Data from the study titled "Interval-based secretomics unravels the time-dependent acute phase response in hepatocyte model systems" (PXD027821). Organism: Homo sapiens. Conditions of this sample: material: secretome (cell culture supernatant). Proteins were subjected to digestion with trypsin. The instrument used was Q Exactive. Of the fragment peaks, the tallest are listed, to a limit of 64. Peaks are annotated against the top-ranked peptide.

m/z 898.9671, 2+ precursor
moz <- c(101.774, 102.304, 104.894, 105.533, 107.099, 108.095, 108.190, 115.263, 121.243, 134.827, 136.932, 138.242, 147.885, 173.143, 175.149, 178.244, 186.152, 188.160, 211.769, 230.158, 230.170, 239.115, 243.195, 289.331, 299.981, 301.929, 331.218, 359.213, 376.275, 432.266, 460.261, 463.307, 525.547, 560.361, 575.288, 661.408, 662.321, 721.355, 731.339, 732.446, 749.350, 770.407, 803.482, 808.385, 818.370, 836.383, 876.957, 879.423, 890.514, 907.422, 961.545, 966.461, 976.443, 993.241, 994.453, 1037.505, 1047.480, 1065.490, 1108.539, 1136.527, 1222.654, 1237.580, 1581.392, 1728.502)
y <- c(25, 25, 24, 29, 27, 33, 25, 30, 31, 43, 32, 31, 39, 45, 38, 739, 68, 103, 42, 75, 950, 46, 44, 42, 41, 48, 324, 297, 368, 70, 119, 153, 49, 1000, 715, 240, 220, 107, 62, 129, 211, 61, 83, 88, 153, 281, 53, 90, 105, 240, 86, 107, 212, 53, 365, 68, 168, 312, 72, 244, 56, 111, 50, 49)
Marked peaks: 376.275 -> y1 +K[+229.1629] | 463.307 -> y2 +S | 560.361 -> y3 +P | 661.408 -> y4 +T | 732.446 -> y5 +A | 803.482 -> y6 +A | 890.514 -> y7 +S | 961.545 -> y8 +A | 1222.654 -> y11 +SSS | 359.213 -> b1 +[+229.1629]-E | 460.261 -> b2 +T | 575.288 -> b3 +D | 662.321 -> b4 +S | 749.350 -> b5 +S | 836.383 -> b6 +S | 907.422 -> b7 +A | 994.453 -> b8 +S | 1065.490 -> b9 +A | 1136.527 -> b10 +A | 1237.580 -> b11 +T | 731.339 -> b5-H2O | 818.370 -> b6-H2O | 976.443 -> b8-H2O | 1047.480 -> b9-H2O | 331.218 -> a1 | 432.266 -> a2 | 721.355 -> a5 | 808.385 -> a6 | 879.423 -> a7 | 966.461 -> a8 | 1108.539 -> a10 | 230.170 -> cleaved tag
Top candidate: [+229.1629]-ETDSSSASAATPSK[+229.1629]
Probability: 99%
Alternative assignments: -
Modified residues: a TMT 6/10/11-plex tag on the N-terminus and a TMT 6/10/11-plex tag on K14 | Formula: C68[13C]8H127N17[15N]2O30 | Calculated mass: 1795.9205 Da | Error: -0.5 ppm | Share of listed intensity explained: 79% | Bond coverage: 13 of 13 | Neutral mass: 1795.920 Da